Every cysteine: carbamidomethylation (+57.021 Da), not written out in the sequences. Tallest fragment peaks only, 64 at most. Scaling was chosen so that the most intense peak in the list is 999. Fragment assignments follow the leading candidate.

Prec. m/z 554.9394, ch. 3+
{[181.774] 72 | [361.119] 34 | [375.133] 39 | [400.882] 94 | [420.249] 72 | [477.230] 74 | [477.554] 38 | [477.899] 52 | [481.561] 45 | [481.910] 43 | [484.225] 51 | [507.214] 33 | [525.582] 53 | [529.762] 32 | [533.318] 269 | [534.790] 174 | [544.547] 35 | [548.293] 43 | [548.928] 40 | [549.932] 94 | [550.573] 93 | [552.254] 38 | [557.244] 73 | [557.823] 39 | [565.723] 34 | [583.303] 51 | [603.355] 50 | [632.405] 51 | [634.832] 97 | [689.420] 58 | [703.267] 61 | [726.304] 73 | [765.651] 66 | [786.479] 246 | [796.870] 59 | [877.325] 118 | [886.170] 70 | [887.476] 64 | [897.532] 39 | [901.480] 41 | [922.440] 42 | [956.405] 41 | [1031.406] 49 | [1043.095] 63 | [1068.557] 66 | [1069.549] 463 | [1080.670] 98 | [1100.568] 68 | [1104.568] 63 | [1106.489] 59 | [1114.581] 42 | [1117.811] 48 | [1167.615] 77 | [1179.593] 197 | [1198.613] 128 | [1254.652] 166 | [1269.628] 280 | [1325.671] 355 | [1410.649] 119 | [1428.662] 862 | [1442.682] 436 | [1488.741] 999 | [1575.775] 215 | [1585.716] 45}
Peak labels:
  420.249 y4
  632.405 y6
  689.420 y7
  786.479 y8
  1167.615 y11
  1254.652 y12
  1325.671 y13
  1488.741 y14
  1575.775 y15
  877.325 b8
  1031.406 b10
  507.214 b10-H2O++
  548.928 prec-H2O+++
Best candidate: SSYASHEDPGVISVSK (0.99)
Calculated monoisotopic mass: 1661.7897 Da
Precursor mass error: +4.0 ppm
Explained intensity: 32%
Cleavages seen: 9 of 15
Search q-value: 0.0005
Protein: Transaldolase (P43SY_006196, A0AAD5LJ04)
Protein positions: 205-220
Neutral mass: 1661.796 Da

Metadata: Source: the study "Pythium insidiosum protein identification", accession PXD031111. The biological source of the sample is Pythium sp. PV So7. Recorded for this sample: strain: Pi-S; material: cell-free culture filtrate; medium: Sabouraud dextrose broth; time: 7 days; treatment: 37 °C (body temperature). Protease: trypsin. Tandem mass spectra were obtained on Bruker Daltonics micrOTOF series.